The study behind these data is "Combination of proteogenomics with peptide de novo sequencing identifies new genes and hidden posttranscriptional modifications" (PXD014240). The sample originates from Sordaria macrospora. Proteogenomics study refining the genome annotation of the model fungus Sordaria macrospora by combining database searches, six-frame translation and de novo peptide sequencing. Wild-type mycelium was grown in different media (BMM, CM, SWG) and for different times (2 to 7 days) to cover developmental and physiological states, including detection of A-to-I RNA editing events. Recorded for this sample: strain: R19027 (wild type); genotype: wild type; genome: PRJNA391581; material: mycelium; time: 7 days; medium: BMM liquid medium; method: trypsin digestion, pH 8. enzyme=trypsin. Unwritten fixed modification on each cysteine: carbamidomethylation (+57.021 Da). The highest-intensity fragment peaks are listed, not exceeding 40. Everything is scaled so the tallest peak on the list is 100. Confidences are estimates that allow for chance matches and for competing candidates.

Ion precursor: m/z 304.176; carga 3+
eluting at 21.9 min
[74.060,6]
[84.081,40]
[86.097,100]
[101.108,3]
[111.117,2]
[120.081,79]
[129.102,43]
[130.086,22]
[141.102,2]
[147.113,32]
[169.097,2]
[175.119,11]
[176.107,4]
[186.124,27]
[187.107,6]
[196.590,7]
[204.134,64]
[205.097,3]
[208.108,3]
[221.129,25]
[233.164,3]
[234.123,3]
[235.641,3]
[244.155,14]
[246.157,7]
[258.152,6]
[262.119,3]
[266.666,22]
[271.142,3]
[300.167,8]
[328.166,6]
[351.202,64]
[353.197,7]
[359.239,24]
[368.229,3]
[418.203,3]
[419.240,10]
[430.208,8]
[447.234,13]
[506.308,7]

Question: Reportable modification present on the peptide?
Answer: Nope.

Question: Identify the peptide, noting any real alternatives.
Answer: GKNFLFGK [firm]

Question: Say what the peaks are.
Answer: Imm-L/I = 86.097, Imm-F = 120.081, y3 = 351.202, y2 = 204.134, y1-H2O = 129.102, Imm-K-NH3 = 84.081, y1 = 147.113, b2 = 186.124, y1-NH3 = 130.086, b4 = 447.234, a4 = 419.240, b3 = 300.167, b4-NH3 = 430.208, y1^2+ = 74.060, y2-NH3 = 187.107, y3^2+ = 176.107, FG internal = 205.097, Imm-K = 101.108, NF-CO internal = 234.123, NF internal = 262.119, b2-NH3 = 169.097

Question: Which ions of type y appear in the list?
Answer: y1, y2 and y3.

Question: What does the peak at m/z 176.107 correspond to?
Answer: At m/z 176.107 the ion is y3^2+, which denotes the last 3 residues (FGK), charge 2+.

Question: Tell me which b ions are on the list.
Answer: b2, b3 and b4.

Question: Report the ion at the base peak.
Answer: What appears at m/z 86.097 is Imm-L/I, namely the immonium ion of leucine or isoleucine.